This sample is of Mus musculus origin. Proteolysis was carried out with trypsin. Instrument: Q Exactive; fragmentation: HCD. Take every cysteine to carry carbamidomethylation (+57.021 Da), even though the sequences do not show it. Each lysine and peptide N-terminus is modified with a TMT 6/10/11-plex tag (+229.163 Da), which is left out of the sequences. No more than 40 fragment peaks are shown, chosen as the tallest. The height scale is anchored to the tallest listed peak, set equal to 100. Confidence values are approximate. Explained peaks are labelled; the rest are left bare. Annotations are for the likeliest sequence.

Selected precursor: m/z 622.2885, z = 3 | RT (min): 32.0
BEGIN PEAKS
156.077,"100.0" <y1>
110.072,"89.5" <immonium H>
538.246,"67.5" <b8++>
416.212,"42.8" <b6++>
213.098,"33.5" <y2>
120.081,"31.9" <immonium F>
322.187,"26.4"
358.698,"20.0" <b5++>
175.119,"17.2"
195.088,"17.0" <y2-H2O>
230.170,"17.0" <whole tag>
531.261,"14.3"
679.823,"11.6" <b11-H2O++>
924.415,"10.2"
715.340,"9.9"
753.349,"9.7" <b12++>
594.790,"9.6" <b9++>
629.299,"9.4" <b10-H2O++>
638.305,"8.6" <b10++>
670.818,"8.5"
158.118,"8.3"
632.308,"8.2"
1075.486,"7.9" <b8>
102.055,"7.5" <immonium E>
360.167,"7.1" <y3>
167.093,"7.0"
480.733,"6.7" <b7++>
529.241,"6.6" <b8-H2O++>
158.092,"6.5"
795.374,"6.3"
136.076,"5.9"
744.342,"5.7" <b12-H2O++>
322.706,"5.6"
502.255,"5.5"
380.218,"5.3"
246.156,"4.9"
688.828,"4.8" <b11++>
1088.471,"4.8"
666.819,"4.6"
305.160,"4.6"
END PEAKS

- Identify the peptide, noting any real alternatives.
  ASRGDDEDISTEFGH 99%

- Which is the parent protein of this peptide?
  Histidine-rich calcium-binding protein (Hrc, Q9WVE4), residues 465 to 479.

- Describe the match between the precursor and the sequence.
  Calc. m/z 622.2885, error -0.1 ppm.

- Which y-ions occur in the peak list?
  y1, y2 and y3.

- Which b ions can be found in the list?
  b5, b6, b7, b8, b9, b10, b11 and b12.